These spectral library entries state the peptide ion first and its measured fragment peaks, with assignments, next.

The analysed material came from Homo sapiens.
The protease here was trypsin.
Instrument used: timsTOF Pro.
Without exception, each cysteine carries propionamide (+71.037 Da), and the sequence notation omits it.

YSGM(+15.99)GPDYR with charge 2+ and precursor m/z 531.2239
223.111	6	a2
251.104	6	b2
260.144	3	?
270.112	3	?
290.115	5	b3-H2O
302.117	4	internal M(+15.99)GP
308.126	4	b3
338.183	60	y2
356.658	4	?
369.149	4	y6-NH3++
377.668	7	y6++
378.162	4	?
387.208	4	?
405.261	9	?
413.206	4	?
417.692	11	?
420.187	3	?
433.257	9	?
436.186	4	y3-NH3
453.209	10	y3
455.159	4	b4
462.175	4	?
466.244	3	?
475.239	3	?
482.206	6	?
490.703	4	?
499.221	12	prec-CH4SO++
504.255	4	?
513.354	11	?
522.213	4	prec-H2O++
522.724	4	?
538.194	3	?
548.248	4	?
549.283	3	?
550.265	29	y4
562.275	4	?
563.282	5	?
570.286	8	?
579.324	3	?
591.262	3	?
607.284	100	y5
617.262	4	?
626.836	6	?
676.334	3	?
690.322	16	y6-CH4SO
747.343	55	y7-CH4SO
754.319	15	y6
778.465	5	?
784.900	5	?
789.362	3	?
811.342	61	y7
817.369	4	?
828.450	4	?
830.470	4	?
832.928	6	?
834.374	44	y8-CH4SO
836.395	5	?
844.357	6	?
880.361	6	y8-H2O
898.372	46	y8
908.353	6	?
947.484	6	?
1002.504	13	?
1139.559	6	?
Est. probability: 99%

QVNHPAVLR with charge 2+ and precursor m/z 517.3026
248.161	4	?
252.110	2	internal NH
268.168	4	internal PAV
278.185	3	y5++
299.139	6	?
321.667	2	?
324.164	4	b6++
325.172	3	?
334.153	3	?
338.213	3	?
345.215	6	?
365.236	3	?
369.179	3	?
379.177	4	?
387.275	3	y3
403.735	4	y7++
416.209	2	?
417.189	9	?
433.232	5	?
434.213	14	?
443.215	6	?
446.189	3	?
451.244	4	a4
458.310	7	y4
461.230	12	b4-H2O
462.211	3	b4-NH3
464.209	4	?
464.259	6	?
475.228	7	?
479.236	2	b4
482.270	4	?
499.784	3	?
500.773	3	?
508.293	20	prec-H2O++
508.793	35	prec-NH3++
509.803	3	?
538.342	3	y5-NH3
539.337	7	?
555.363	100	y5
579.281	4	?
595.356	5	?
622.294	13	?
630.306	4	b6-NH3
636.350	6	?
673.373	4	?
692.423	22	y6
693.875	2	?
707.371	3	?
708.397	3	?
708.429	4	?
708.446	10	?
723.342	29	?
772.407	2	?
785.358	3	?
789.439	3	y7-NH3
806.464	33	y7
807.373	3	?
811.423	7	?
824.388	33	?
835.378	3	?
863.474	5	?
871.495	4	?
916.499	4	?
921.442	12	?
Est. probability: 99%

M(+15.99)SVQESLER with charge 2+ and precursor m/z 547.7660
235.075	6	b2
263.071	5	?
270.144	6	b3-CH4SO
272.174	21	?
286.125	3	?
287.134	3	y2-NH3
288.138	6	?
304.165	4	y2
312.159	3	?
316.135	10	b3-H2O
325.153	4	?
327.131	4	?
334.143	5	b3
336.143	4	?
345.185	2	?
363.187	4	?
370.173	3	?
380.167	3	?
394.110	3	?
401.141	3	?
406.735	4	?
417.246	5	y3
434.218	3	?
439.146	3	?
465.236	7	y8-H2O++
483.215	3	?
494.284	3	?
504.279	28	y4
515.765	11	prec-CH4SO++
520.282	3	?
554.223	4	?
586.286	3	?
615.310	12	y5-H2O
616.324	4	?
632.283	10	?
633.322	57	y5
647.294	3	?
659.378	4	?
681.327	7	?
703.322	20	?
711.239	3	?
726.336	5	?
727.348	3	?
743.362	8	y6-H2O
744.353	31	y6-NH3
746.346	3	?
761.257	3	?
761.380	100	y6
765.388	4	?
771.362	3	?
772.369	3	?
780.402	2	?
800.401	6	?
825.419	3	?
834.360	25	?
835.353	4	?
860.447	44	y7
861.419	4	?
871.437	3	?
929.466	8	y8-H2O
939.428	3	?
940.423	4	?
947.475	25	y8
957.462	15	?
Est. probability: 99%

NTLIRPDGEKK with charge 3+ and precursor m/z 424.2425
275.212	27	y2
276.210	15	?
284.185	37	?
349.039	14	?
349.063	14	?
360.497	23	?
384.500	25	?
387.586	22	?
401.652	20	?
403.570	16	?
406.724	20	y7-NH3++
413.227	26	?
415.739	14	?
418.564	17	prec-NH3+++
440.213	14	?
454.177	14	?
463.758	23	?
465.208	21	?
466.317	15	?
466.667	18	?
467.278	19	?
471.767	39	y8++
472.283	16	?
472.782	19	?
477.277	17	?
482.272	15	?
485.249	23	?
485.786	14	?
498.279	19	?
528.319	31	y9++
528.608	23	?
528.817	54	?
529.761	32	?
541.296	19	?
552.814	18	?
553.347	15	?
562.230	15	?
569.226	15	?
571.794	16	?
575.321	14	?
578.840	33	y10++
580.331	16	?
583.834	67	?
588.257	21	?
595.362	23	?
640.344	19	?
651.336	14	?
652.379	14	?
669.355	18	?
670.347	14	?
673.351	100	y6
674.368	15	?
680.216	15	?
683.346	24	?
763.407	14	?
781.421	60	?
796.426	23	?
814.443	17	?
814.461	15	?
827.455	14	?
883.464	14	?
892.475	15	?
929.532	16	?
942.546	18	y8
Est. probability: 95%